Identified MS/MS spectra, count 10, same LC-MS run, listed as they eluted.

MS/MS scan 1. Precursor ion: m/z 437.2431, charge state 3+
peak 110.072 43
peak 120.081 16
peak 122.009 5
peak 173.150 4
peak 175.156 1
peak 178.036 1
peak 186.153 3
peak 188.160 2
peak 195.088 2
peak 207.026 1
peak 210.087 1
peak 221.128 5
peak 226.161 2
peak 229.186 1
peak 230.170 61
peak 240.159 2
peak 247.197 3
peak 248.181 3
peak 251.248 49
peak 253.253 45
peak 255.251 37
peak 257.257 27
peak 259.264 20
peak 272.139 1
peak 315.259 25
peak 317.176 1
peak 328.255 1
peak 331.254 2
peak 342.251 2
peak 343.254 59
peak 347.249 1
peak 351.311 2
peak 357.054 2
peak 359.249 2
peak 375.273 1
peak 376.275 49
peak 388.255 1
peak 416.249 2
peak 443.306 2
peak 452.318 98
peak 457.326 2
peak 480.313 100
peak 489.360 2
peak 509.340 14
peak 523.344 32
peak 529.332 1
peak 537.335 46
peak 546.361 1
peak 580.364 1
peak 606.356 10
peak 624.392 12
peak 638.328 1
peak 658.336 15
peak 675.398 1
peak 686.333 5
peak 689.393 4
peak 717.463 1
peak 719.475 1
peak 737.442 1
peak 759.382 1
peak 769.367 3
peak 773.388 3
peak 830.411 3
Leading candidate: [+229.1629]-LHGC[+45.9877]TFK[+229.1629]
Assignment confidence: 0.90
Lower-ranked matches: none found
Observed mass: 1308.707 Da
Marked peaks:
imm. H	110.07
imm. F	120.08
int. HG	195.09
int. GC[+45.9877]	207.03
cleaved tag	230.17
a1	315.26
b1	343.25
y1-NH3	359.25
y1	376.28
a2	452.32
b2	480.31
a3	509.34
y2	523.34
b3	537.34
y3	624.39
a4	658.34
b4	686.33
b5-H2O	769.37
y4	773.39
y5	830.41

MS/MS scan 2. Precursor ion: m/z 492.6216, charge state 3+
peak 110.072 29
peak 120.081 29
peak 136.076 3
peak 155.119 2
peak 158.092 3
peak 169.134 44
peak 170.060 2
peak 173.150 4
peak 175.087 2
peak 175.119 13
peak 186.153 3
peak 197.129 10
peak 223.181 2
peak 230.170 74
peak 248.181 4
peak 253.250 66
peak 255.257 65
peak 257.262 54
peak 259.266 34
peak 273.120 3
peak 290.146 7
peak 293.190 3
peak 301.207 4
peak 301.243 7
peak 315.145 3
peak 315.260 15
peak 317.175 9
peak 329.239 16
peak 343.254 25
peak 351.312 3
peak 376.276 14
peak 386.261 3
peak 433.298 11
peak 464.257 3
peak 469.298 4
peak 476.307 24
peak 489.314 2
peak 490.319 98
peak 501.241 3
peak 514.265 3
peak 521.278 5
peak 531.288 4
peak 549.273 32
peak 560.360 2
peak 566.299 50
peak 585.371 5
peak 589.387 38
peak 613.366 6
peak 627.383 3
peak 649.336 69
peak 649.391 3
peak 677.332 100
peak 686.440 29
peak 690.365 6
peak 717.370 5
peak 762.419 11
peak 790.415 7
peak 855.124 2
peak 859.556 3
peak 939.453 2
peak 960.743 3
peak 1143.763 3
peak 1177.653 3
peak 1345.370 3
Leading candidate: [+229.1629]-LC[+45.9877]GQIPVGGK[+229.1629]
Assignment confidence: 0.90
Lower-ranked matches: none found
Protein match: Leucine-rich repeat-containing N-terminal plant-type domain-containing protein (KIW84_031780, A0A9D4XRJ8); Position in protein: 300-309; Observed mass: 1474.843 Da
Marked peaks:
cleaved tag	230.17
a1	315.26
b1	343.25
y1	376.28
y2	433.30
a2	464.26
y3	490.32
a3	521.28
b3	549.27
y4	589.39
a4	649.34
b4	677.33
y5	686.44
a5	762.42
b5	790.42

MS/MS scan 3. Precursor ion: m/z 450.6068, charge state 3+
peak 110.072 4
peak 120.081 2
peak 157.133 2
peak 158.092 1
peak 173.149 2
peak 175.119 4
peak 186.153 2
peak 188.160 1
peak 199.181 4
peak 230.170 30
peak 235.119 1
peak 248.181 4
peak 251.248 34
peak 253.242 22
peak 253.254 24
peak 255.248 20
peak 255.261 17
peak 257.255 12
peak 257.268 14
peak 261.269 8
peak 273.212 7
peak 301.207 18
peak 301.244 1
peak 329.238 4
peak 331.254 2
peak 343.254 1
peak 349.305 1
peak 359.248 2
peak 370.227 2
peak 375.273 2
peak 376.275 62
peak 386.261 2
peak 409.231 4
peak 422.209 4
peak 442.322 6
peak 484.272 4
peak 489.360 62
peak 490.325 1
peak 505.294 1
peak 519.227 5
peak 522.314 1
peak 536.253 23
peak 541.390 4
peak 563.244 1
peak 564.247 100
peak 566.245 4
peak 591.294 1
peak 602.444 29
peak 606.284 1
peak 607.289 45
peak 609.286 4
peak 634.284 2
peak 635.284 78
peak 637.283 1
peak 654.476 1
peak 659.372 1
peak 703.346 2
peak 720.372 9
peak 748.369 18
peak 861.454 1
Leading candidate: [+229.1629]-AC[+45.9877]NALLLK[+229.1629]
Assignment confidence: 0.90
Lower-ranked matches: none found
Observed mass: 1348.799 Da
Marked peaks:
cleaved tag	230.17
a1	273.21
b1	301.21
y1-NH3	359.25
y1	376.28
a2	422.21
y2	489.36
a3	536.25
b3	564.25
y3	602.44
a4	607.29
b4	635.28
a5	720.37
b5	748.37
b6	861.45

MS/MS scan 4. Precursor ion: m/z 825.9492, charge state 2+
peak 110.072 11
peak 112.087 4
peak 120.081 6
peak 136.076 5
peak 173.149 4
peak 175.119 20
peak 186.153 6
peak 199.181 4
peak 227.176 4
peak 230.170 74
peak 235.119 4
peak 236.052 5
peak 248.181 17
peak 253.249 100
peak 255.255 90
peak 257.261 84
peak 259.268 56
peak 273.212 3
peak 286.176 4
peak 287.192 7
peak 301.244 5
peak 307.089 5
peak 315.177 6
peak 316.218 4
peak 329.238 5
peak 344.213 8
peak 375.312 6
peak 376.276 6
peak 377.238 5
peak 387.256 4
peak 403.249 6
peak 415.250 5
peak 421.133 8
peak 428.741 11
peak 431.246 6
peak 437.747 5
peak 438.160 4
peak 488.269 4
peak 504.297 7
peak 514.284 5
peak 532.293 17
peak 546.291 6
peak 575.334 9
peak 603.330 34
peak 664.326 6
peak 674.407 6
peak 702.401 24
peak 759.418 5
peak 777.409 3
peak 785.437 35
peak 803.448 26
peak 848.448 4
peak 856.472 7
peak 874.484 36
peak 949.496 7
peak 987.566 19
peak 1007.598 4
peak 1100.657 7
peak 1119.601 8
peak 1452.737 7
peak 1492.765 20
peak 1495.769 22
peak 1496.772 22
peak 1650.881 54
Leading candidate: [+229.1629]-GGSTAVTAILINC[+45.9877]R
Assignment confidence: 0.90
Lower-ranked matches: none found
Protein match: protein-serine/threonine phosphatase (KIW84_044255, A0A9D4XI04); Position in protein: 130-143; Observed mass: 1649.884 Da
Marked peaks:
imm. R-NH3	112.09
y1	175.12
cleaved tag	230.17
int. TAI	286.18
b1	287.19
y2-NH3	307.09
a2	316.22
b2	344.21
a3	403.25
y3-NH3	421.13
b3	431.25
y3	438.16
a4	504.30
b4-H2O	514.28
b4	532.29
a5	575.33
b5	603.33
y5	664.33
a6	674.41
b6	702.40
y6	777.41
b7-H2O	785.44
b7	803.45
y7	848.45
b8-H2O	856.47
b8	874.48
y8	949.50
b9	987.57
b10	1100.66
y10	1119.60
prec	1650.88

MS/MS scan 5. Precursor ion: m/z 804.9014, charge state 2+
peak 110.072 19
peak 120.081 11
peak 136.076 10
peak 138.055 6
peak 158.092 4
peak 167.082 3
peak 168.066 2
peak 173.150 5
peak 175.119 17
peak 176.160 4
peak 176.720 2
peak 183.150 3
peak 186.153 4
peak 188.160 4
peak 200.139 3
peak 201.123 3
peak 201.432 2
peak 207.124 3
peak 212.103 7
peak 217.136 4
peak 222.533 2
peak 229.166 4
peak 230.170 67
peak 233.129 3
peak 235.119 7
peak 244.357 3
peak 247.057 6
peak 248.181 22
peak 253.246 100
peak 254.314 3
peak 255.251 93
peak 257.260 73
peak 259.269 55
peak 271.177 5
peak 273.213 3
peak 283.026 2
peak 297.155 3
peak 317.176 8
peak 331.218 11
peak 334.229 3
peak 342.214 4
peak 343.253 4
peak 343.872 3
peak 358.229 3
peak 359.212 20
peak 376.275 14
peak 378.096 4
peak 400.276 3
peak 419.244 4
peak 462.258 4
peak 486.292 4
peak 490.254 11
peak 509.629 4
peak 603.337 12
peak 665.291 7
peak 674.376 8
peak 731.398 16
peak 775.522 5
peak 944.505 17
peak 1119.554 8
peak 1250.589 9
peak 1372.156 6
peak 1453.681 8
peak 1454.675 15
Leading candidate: [+229.1629]-EMLAGVNPC[+45.9877]MIR
Assignment confidence: 0.90
Lower-ranked matches: none found
Observed mass: 1607.788 Da
Marked peaks:
y1-NH3	158.09
y1	175.12
cleaved tag	230.17
y2-NH3	271.18
a1	331.22
b1	359.21
y3	419.24
a2	462.26
b2	490.25
b3	603.34
y5	665.29
b4	674.38
b5	731.40
b7	944.51
y10	1119.55
y11	1250.59

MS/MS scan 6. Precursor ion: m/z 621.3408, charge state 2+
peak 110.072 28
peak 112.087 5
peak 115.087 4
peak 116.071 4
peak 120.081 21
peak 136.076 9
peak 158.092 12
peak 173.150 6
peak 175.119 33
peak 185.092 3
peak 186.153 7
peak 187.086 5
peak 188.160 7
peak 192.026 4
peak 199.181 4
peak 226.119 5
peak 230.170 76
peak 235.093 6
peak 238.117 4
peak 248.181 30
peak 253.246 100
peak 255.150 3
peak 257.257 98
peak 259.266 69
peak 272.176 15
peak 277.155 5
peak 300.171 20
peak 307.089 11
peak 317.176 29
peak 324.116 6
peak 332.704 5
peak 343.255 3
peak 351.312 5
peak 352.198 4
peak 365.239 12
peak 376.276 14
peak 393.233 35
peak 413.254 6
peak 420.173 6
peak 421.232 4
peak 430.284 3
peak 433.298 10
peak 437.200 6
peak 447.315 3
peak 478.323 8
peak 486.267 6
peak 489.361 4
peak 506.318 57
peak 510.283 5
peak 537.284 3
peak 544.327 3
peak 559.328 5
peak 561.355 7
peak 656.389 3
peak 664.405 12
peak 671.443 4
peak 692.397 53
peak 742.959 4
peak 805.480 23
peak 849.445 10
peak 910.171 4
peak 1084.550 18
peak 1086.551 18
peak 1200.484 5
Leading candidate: [+229.1629]-YLWILC[+45.9877]R
Assignment confidence: 0.90
Lower-ranked matches: none found
Protein match: Lipocalin/cytosolic fatty-acid binding domain-containing protein (KIW84_040232, A0A9D4X6Z1); Position in protein: 125-131; Observed mass: 1240.667 Da
Marked peaks:
imm. R-NH3	112.09
imm. Y	136.08
y1-NH3	158.09
y1	175.12
cleaved tag	230.17
y2-NH3	307.09
y2	324.12
a1	365.24
b1	393.23
int. LWI	413.25
y3-NH3	420.17
y3	437.20
a2	478.32
b2	506.32
a3	664.41
b3	692.40
b4	805.48
y6	849.45

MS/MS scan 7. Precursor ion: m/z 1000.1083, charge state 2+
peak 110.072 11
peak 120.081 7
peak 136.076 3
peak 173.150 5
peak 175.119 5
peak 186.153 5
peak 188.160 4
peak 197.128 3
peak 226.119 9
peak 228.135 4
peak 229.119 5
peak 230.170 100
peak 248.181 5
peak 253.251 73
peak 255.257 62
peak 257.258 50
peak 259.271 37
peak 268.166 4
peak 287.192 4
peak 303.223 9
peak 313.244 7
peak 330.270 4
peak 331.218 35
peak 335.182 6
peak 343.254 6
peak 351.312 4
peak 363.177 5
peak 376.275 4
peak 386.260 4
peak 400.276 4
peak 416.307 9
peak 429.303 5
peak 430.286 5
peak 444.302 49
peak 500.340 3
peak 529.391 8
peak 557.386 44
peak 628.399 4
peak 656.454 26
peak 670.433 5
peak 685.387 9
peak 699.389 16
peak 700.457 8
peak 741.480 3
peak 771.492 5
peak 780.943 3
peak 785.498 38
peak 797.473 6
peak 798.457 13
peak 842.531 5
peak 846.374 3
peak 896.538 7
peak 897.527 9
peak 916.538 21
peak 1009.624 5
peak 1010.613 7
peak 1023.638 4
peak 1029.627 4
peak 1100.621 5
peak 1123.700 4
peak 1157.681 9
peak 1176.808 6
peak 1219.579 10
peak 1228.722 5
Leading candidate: [TMT6plex]-TLIVEMLQAAK[TMT6plex]PQV
Assignment confidence: 0.99
Lower-ranked matches: none found
Mods: a TMT 6/10/11-plex tag on the N-terminus and a TMT 6/10/11-plex tag on K11; Share of listed intensity explained: 46%; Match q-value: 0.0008; Observed mass: 1998.202 Da
Marked peaks:
y2-H2O	228.14
y2-NH3	229.12
cleaved tag	230.17
a1	303.22
b1	331.22
a2	416.31
b2	444.30
int. AAK[TMT6plex]	500.34
a3	529.39
b3	557.39
int. QAAK[TMT6plex]	628.40
b4	656.45
y4	700.46
y5	771.49
b5	785.50
y6	842.53
b6	916.54
b7	1029.63
b8	1157.68
b9	1228.72

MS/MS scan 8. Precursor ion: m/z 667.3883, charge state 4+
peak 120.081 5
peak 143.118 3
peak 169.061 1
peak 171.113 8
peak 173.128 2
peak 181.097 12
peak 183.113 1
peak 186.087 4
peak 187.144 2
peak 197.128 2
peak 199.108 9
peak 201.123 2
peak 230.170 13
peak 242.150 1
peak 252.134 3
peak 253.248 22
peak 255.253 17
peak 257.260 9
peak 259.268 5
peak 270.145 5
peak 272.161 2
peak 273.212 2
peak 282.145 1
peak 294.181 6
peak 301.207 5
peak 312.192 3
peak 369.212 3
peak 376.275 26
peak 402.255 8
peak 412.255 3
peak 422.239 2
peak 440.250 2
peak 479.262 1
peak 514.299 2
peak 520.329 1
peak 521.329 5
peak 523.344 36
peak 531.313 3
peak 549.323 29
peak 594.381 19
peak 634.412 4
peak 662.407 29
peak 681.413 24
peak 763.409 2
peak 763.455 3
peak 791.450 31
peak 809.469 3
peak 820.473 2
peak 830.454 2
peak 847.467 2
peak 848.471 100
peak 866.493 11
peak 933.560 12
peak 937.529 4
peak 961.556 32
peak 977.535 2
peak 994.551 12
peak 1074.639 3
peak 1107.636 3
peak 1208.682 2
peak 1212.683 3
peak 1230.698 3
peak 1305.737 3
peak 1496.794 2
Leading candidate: [TMT6plex]-ATFLEGIISSLPTLGAGQSAFK[TMT6plex]
Assignment confidence: 0.99
Lower-ranked matches: none found
Mods: a TMT 6/10/11-plex tag on the N-terminus and a TMT 6/10/11-plex tag on K22; Share of listed intensity explained: 85%; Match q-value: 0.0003; Observed mass: 2665.524 Da
Marked peaks:
imm. F	120.08
int. GI-CO	143.12
int. GI	171.11
int. IS-CO	173.13
int. PT-H2O	181.10
int. IS-H2O	183.11
int. GQ	186.09
int. PT	199.11
int. IS	201.12
cleaved tag	230.17
int. LGA	242.15
int. TLG	272.16
a1	273.21
int. LPT-H2O	294.18
b1	301.21
int. LPT	312.19
int. PTLG	369.21
y1	376.28
b2	402.26
int. PTLGA	440.25
a3	521.33
y2	523.34
b3-H2O	531.31
b3	549.32
y3	594.38
a4	634.41
b4	662.41
y4	681.41
a5	763.46
b5	791.45
y5	809.47
a6	820.47
b6-H2O	830.45
b6	848.47
y6	866.49
a7	933.56
y7	937.53
b7	961.56
y8	994.55
b8	1074.64
y9	1107.64
y10	1208.68
b10-H2O	1230.70
y11	1305.74

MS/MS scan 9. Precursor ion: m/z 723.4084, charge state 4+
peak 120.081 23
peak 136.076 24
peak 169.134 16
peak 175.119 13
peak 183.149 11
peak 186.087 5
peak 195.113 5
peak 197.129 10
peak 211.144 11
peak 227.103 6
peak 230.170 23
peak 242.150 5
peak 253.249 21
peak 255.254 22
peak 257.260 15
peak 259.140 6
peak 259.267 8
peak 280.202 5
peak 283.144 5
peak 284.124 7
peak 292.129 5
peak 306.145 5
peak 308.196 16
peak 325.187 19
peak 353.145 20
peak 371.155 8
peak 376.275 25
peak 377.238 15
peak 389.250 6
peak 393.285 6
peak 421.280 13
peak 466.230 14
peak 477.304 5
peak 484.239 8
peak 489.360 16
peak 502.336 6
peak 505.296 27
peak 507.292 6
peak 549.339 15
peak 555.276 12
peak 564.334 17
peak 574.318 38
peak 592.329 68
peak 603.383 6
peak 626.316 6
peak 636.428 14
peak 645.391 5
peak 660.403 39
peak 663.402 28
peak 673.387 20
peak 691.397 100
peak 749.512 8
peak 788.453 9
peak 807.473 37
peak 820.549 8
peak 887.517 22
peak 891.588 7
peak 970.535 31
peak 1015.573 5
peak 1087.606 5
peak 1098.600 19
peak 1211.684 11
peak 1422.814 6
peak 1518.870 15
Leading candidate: [TMT6plex]-FQSVPVQAGQTPPLLQYFGTLLTR
Assignment confidence: 0.99
Lower-ranked matches: none found
Mods: a TMT 6/10/11-plex tag on the N-terminus; Share of listed intensity explained: 74%; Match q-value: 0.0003; Observed mass: 2889.604 Da
Marked peaks:
imm. F	120.08
imm. Y	136.08
int. VP-CO	169.13
y1	175.12
int. PL-CO	183.15
int. GQ	186.09
int. PP	195.11
int. VP	197.13
int. PL	211.14
cleaved tag	230.17
int. LQ	242.15
y2-NH3	259.14
int. QY	292.13
int. FGT	306.15
int. PPL	308.20
int. PVQ	325.19
b1	377.24
y3	389.25
int. PPLL	421.28
a2	477.30
y4	502.34
b2	505.30
int. PPLLQ	549.34
a3	564.33
b3-H2O	574.32
b3	592.33
y5	603.38
y6	660.40
a4	663.40
b4-H2O	673.39
b4	691.40
b5	788.45
y7	807.47
b6	887.52
y8	970.54
b7	1015.57
y9	1098.60
y10	1211.68
y13	1518.87

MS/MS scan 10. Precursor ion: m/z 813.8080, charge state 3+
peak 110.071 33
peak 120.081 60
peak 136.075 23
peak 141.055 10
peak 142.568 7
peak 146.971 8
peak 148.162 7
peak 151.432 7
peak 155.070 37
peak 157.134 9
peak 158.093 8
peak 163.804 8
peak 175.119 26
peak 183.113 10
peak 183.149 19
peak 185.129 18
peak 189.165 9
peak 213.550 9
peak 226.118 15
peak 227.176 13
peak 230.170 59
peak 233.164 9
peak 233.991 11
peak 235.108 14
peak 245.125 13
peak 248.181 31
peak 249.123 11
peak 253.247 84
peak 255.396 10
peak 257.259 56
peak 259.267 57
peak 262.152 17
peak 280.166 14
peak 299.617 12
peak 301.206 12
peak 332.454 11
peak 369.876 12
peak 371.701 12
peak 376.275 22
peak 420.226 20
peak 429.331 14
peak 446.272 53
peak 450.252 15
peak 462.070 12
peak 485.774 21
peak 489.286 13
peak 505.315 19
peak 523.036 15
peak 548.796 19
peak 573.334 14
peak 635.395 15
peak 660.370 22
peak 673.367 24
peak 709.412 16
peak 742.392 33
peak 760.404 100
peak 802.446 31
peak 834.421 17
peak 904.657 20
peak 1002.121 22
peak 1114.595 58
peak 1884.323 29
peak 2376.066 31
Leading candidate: [TMT6plex]-SLGADSPISGLIALLAAVDALSR
Assignment confidence: 0.90
Lower-ranked matches: none found
Mods: a TMT 6/10/11-plex tag on the N-terminus; Share of listed intensity explained: 31%; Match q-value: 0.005; Protein match: Nicastrin (KIW84_053520, A0A9D4WT59); Position in protein: 260-282; Observed mass: 2438.402 Da
Marked peaks:
y1-NH3	158.09
y1	175.12
cleaved tag	230.17
y2-NH3	245.13
y2	262.15
y4	446.27
y6	660.37
b5	673.37
b6-H2O	742.39
b6	760.40
y8	802.45
b10	1114.60

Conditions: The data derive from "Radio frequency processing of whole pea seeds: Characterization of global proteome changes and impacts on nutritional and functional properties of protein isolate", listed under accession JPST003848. Organism(s): Lathyrus oleraceus subsp. oleraceus. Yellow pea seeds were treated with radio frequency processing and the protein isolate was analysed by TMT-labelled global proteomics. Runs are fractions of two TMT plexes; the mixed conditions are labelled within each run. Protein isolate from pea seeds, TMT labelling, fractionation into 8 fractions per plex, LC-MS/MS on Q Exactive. Conditions of this sample: material: seed protein isolate. Protein cleavage by trypsin. Recorded on Q Exactive.